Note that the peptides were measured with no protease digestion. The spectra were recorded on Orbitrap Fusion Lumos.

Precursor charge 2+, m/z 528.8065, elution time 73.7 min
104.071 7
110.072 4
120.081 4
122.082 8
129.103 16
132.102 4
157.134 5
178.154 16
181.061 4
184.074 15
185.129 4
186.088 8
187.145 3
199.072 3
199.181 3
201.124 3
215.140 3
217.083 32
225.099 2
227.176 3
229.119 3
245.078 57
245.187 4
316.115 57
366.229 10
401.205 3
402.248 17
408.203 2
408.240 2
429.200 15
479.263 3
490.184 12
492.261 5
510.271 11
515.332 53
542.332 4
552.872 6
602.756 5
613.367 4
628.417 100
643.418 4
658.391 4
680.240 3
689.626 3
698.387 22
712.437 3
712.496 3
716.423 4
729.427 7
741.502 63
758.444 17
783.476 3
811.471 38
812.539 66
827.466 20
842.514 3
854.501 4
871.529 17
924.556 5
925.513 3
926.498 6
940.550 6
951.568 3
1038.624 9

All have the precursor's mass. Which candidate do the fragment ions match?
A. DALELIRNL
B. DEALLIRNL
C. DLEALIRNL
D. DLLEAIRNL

DEALLIRNL, option B. Matching the b and y ions to the spectrum gives 7 for A, 11 for B, 8 for C and 6 for D.

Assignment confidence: 99%
Assignments:
- 628.42: y5
- 812.54: y7
- 741.50: y6
- 245.08: b2
- 316.12: b3
- 515.33: y4
- 811.47: b7
- 217.08: a2
- 402.25: y3
- 429.20: b4
- 924.56: y8-NH3
- 157.13: int. AL-CO
- 132.10: y1
- 185.13: int. AL
- 783.48: a7
- 199.18: int. LL-CO
- 229.12: y2-NH3
- 401.21: a4
- 925.51: b8
- 227.18: int. LL